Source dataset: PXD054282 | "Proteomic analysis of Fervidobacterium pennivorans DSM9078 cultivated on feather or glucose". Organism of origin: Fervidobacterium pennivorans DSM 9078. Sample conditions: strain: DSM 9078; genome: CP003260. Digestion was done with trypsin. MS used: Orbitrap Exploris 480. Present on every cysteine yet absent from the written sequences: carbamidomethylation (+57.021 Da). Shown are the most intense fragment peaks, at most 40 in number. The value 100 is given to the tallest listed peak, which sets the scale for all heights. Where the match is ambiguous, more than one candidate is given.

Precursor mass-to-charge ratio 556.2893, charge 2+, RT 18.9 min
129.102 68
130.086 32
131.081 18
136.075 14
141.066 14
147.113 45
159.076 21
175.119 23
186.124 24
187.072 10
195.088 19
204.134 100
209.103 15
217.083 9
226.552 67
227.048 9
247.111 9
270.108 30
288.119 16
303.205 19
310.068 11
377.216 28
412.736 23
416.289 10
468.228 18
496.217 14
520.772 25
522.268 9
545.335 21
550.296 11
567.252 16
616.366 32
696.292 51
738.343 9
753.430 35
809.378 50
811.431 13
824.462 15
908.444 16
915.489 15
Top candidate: ASEAHAELVGK, near certain
Modified residues: none
Molecular formula: C47H78N14O17
Calculated monoisotopic mass: 1110.5669 Da
Precursor error: -2.6 ppm
Explained intensity: 74%
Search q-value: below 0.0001
Organism: Fervidobacterium pennivorans
Interpreted peaks:
129.102 68 y1-H2O
130.086 32 y1-NH3
131.081 18 a2
136.075 14 unknown
141.066 14 b2-H2O
147.113 45 y1
159.076 21 b2
175.119 23 unknown
186.124 24 y2-H2O
187.072 10 unknown
195.088 19 unknown
204.134 100 y2
209.103 15 internal AH
217.083 9 internal SE
226.552 67 unknown
227.048 9 unknown
247.111 9 unknown
270.108 30 b3-H2O
288.119 16 b3
303.205 19 y3
310.068 11 unknown
377.216 28 y7^2+
412.736 23 y8^2+
416.289 10 y4
468.228 18 unknown
496.217 14 b5
520.772 25 y10^2+
522.268 9 unknown
545.335 21 unknown
550.296 11 unknown
567.252 16 b6
616.366 32 y6
696.292 51 b7
738.343 9 unknown
753.430 35 y7
809.378 50 b8
811.431 13 unknown
824.462 15 y8
908.444 16 b9
915.489 15 unknown